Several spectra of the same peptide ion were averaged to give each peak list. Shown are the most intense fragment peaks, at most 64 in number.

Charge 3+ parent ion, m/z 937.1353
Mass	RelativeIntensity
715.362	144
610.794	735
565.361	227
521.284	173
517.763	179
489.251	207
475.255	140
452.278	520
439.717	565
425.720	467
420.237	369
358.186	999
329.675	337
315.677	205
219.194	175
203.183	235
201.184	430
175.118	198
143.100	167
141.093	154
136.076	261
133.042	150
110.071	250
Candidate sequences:
- (itraq8)-DTHGYVGADLAALC(cam)TEAALQC(cam)IR | 90%
Modified residues: an iTRAQ 8-plex tag on the N-terminus, carbamidomethylation on C14 and carbamidomethylation on C21; Formula: C112[13C]7H193N34[15N]O39S2
Interpreted peaks:
mz,ion
175.118,y1
420.237,b1
521.284,b2
329.675,b3²⁺
715.362,b4
358.186,b4²⁺
439.717,b5²⁺
489.251,b6²⁺
517.763,b7²⁺
610.794,b9²⁺
110.071,imm(H)
133.042,imm(C(cam))
136.076,imm(Y)

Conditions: This sample is of Arabidopsis thaliana origin. The fragmentation method was HCD.